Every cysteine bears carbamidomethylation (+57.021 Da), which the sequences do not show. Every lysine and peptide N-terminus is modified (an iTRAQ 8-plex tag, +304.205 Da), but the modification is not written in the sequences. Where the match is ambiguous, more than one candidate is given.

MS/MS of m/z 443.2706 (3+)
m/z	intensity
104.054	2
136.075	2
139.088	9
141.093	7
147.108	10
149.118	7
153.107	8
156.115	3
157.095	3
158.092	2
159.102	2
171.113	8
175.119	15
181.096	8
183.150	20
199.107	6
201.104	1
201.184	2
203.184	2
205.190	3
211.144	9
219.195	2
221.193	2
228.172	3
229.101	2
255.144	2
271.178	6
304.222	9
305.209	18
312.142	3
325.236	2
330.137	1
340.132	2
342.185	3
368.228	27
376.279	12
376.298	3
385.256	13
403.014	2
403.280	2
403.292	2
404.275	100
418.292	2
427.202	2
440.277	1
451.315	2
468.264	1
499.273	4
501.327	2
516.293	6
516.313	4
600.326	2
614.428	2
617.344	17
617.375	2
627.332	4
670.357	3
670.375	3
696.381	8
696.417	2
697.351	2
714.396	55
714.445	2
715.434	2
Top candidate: VPIPTMPIR
Match probability: 0.99
Molecular formula: C54[13C]7H106N15[15N]O14S | Monoisotopic mass: 1326.8000 Da | Bonds covered: 7 of 8 | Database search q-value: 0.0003 | Order not fixed by the main ion series: P7-I8
Identified fragments: 104.054 = immonium M; 158.092 = y1-NH3+; 171.113 = internal PT-CO; 175.119 = y1+; 181.096 = internal PT-H2O; 183.150 = internal PI-CO; 199.107 = internal PT; 201.104 = internal MP-CO; 211.144 = internal PI; 229.101 = internal MP; 271.178 = y2-NH3+; 342.185 = internal MPI; 368.228 = y3-NH3+; 376.279 = a1+; 385.256 = y3+; 404.275 = b1+; 427.202 = internal PTMP; 499.273 = y4-NH3+; 501.327 = b2+; 516.293 = y4+; 600.326 = y5-NH3+; 614.428 = b3+; 617.344 = y5+; 696.381 = y6-H2O+; 714.396 = y6+

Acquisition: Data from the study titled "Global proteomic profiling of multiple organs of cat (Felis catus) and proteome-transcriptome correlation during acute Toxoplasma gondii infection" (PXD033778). Material from Felis catus was analysed. Recorded for this sample: time: 7 days post-infection. The digestion used trypsin. The mass spectrometer used for acquisition was TripleTOF 5600.